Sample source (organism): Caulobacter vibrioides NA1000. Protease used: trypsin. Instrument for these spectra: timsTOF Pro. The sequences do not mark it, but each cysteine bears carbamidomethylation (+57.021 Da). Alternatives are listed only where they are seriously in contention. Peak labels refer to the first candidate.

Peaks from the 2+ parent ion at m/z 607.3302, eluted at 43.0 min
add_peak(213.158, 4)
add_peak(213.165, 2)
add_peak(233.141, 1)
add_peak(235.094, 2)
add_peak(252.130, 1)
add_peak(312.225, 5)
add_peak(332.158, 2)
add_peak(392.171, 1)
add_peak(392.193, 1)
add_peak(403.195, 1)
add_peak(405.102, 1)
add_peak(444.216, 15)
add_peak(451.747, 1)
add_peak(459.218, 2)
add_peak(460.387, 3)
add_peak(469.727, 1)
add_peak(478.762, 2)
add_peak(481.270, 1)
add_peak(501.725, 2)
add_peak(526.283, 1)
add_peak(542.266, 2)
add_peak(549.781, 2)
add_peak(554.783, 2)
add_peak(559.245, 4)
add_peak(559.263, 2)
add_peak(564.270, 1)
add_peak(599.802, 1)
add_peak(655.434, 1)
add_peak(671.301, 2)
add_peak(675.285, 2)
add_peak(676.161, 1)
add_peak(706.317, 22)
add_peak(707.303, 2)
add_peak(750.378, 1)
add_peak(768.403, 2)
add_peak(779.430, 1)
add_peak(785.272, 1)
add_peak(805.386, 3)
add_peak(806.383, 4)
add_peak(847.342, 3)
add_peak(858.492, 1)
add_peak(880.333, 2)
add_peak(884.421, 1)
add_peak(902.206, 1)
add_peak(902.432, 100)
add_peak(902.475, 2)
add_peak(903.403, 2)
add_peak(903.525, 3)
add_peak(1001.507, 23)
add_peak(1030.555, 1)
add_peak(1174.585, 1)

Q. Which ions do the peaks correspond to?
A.
902.432 y8
1001.507 y9
706.317 y6
444.216 y4
312.225 b3
559.245 y5
213.158 b2
805.386 y7
671.301 PVFDPD internal
403.195 y7 2+
884.421 y8-H2O

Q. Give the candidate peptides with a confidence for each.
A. {"IVVPVFDPDGR": "99%"}

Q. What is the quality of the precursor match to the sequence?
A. The calculated m/z is 607.3324, so the error is -3.6 ppm.

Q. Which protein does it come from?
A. GAF domain-containing protein (CCNA_02362, A0A0H3CA94), residues 122 to 132.

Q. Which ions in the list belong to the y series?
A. y4, y5, y6, y7, y8 and y9.